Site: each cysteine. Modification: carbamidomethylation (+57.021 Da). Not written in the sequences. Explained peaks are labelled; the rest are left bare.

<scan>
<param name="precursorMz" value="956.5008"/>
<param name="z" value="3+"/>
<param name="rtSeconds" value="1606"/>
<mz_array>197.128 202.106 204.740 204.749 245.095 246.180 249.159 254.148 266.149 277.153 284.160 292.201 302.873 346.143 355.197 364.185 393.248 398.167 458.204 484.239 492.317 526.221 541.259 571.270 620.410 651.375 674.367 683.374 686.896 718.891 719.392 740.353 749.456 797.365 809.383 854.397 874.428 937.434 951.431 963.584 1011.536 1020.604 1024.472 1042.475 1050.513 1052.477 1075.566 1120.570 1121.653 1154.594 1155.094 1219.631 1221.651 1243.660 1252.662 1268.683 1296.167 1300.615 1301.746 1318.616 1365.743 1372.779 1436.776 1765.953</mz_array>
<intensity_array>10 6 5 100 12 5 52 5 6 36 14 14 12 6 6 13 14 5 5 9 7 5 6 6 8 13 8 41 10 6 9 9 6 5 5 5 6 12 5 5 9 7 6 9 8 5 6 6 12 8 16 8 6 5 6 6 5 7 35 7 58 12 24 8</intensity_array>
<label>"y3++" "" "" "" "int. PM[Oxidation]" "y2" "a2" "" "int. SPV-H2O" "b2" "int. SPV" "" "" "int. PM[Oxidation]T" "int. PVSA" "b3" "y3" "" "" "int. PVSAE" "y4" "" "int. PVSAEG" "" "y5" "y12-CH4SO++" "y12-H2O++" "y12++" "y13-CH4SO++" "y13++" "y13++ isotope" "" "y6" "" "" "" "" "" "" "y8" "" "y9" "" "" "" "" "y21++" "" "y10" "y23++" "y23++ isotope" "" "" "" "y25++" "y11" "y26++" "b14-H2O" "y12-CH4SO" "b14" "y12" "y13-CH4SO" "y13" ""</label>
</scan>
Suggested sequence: YLSPVSAEGAQGGTIAPM[Oxidation]TGTIEKVFVK (99%)
Mods: oxidation on M18
Calculated monoisotopic mass: 2866.4786 Da
Precursor error: +0.7 ppm
Cleavages seen: 16 of 27
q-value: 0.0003
Neutral mass: 2866.481 Da

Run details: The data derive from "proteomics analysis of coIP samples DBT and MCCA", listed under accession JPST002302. Sample organism: Mus musculus. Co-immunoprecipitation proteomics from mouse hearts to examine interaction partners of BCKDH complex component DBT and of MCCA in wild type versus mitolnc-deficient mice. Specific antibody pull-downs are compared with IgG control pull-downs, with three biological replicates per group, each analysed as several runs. Recorded for this sample: treatment: anti-MCCA antibody pull-down. The enzyme used for digestion was trypsin. The peptide ions were fragmented by HCD; the mass spectrometer was Q Exactive.